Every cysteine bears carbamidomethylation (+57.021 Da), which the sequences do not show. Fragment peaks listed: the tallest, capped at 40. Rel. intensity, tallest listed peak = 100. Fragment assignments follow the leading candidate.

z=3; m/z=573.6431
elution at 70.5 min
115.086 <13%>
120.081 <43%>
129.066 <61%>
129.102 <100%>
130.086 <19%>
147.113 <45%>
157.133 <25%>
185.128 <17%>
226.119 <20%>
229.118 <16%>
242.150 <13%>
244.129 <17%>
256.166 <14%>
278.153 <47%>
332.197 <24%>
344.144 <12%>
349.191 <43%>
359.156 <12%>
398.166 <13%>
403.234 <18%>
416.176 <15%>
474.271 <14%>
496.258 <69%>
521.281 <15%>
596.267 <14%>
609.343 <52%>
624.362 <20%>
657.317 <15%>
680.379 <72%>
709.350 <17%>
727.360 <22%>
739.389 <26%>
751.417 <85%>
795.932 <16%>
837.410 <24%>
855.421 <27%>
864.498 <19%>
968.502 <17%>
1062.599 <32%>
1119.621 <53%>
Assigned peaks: {"y1": 147.113, "y2": 278.153, "y3": 349.191, "y4": 496.258, "y5": 609.343, "y6": 680.379, "y7": 751.417, "y8": 864.498, "y10": 1062.599, "y11": 1119.621, "y12^2": 624.362, "y14^2": 739.389, "y15^2": 795.932, "b2": 129.066, "b3": 242.150, "b7": 657.317, "b9": 855.421, "b10": 968.502, "y1-H2O": 129.102, "y1-NH3": 130.086, "y9-H2O^2": 474.271, "b9-H2O": 837.410, "internal AL-CO": 157.133, "internal AL": 185.128, "internal LD": 229.118, "internal DK": 244.129, "internal LAA": 256.166, "internal ALF": 332.197, "internal LDD": 344.144, "internal DDK": 359.156, "internal AALF": 403.234, "internal DDKG": 416.176, "imm. F": 120.081}
Top hit: GALDDKGPTLAALFAMK
Confidence: 99%
Runners-up: none found
Modifications: none
Elemental formula: C77H127N19O23S
Calculated monoisotopic mass: 1717.9073 Da
Share of listed intensity explained: 90%
Cleavages seen: 13 of 16
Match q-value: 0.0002
Measured neutral mass: 1717.907 Da
Residues whose order the peaks leave open: G1-A2, P8-T9

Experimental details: Enzyme used for proteolysis: trypsin. Spectra from Orbitrap Exploris 480, fragmentation method HCD.